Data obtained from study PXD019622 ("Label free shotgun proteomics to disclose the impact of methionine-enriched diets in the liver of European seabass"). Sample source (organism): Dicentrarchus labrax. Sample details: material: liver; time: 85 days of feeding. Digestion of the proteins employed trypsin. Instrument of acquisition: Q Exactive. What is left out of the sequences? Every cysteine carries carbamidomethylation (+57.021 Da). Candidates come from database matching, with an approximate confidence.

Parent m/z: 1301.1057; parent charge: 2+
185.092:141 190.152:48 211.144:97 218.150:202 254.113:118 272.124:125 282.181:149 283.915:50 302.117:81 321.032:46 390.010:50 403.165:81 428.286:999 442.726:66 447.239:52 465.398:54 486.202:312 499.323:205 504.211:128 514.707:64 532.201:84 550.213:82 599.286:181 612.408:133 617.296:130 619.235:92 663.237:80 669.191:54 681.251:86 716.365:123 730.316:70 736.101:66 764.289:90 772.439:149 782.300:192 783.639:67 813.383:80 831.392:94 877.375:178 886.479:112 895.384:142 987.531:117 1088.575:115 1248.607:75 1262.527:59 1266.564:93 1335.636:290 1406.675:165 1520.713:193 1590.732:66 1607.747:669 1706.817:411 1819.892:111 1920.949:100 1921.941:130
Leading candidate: YDPSSMTIVSNASCTTNCLAPLAK (secure)
Calculated mass: 2600.1921 Da
Cleavages seen: 17 of 23
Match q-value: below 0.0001
Protein match: Glyceraldehyde-3-phosphate dehydrogenase (gapdhs, A0A8C4DAI2)
Position in protein: 179-202
Taxon: Dicentrarchus labrax
Stretches of unproven order: Y1-S5, P21-L22, A23-K24
Fragment assignments:
185.092 141 internal PS
190.152 48 none
211.144 97 internal PL
218.150 202 y2
254.113 118 internal PSS-H2O
272.124 125 internal PSS
282.181 149 internal LAP
283.915 50 none
302.117 81 none
321.032 46 none
390.010 50 none
403.165 81 internal PSSM
428.286 999 y4
442.726 66 none
447.239 52 none
465.398 54 none
486.202 312 none
499.323 205 y5
504.211 128 internal PSSMT
514.707 64 none
532.201 84 b5-H2O
550.213 82 b5
599.286 181 none
612.408 133 y6
617.296 130 internal PSSMTI
619.235 92 none
663.237 80 b6-H2O
669.191 54 none
681.251 86 b6
716.365 123 none
730.316 70 none
736.101 66 none
764.289 90 b7-H2O
772.439 149 y7
782.300 192 b7
783.639 67 none
813.383 80 none
831.392 94 none
877.375 178 b8-H2O
886.479 112 y8
895.384 142 b8
987.531 117 y9
1088.575 115 y10
1248.607 75 y11
1262.527 59 none
1266.564 93 b12
1335.636 290 y12
1406.675 165 y13
1520.713 193 y14
1590.732 66 y15-NH3
1607.747 669 y15
1706.817 411 y16
1819.892 111 y17
1920.949 100 y18
1921.941 130 y18 isotope